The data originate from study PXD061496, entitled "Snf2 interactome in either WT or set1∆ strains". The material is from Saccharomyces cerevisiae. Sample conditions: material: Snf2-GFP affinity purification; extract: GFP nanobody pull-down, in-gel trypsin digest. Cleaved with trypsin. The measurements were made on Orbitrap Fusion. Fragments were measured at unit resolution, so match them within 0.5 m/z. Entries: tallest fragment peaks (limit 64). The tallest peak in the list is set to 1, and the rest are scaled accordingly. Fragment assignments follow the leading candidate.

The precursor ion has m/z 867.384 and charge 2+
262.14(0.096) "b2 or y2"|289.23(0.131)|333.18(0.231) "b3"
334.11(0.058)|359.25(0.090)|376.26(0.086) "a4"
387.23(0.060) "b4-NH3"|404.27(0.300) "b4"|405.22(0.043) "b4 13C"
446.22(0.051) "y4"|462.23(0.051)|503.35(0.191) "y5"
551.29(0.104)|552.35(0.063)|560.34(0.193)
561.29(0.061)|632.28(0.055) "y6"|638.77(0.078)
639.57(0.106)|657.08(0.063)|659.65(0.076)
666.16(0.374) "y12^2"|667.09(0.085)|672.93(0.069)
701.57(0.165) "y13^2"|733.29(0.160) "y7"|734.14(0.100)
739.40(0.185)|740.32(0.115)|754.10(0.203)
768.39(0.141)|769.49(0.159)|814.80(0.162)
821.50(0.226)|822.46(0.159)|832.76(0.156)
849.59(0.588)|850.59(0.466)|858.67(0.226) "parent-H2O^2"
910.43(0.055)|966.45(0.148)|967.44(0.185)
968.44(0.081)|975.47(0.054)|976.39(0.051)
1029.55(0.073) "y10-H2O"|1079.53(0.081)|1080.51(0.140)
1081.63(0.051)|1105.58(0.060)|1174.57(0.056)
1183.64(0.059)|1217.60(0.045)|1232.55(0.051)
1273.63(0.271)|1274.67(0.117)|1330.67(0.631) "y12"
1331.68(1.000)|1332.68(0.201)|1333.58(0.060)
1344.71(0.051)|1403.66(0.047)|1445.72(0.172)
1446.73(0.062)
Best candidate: FNAAPE[Carbamidomethyl]ENATEGPSDK [35%]; FNAAPEE[Carbamidomethyl]NATEGPSDK [15%]; FNAAPEENATEGPSD[Carbamidomethyl]K [10%]
Localization is not certain.
Measured neutral mass: 1732.753 Da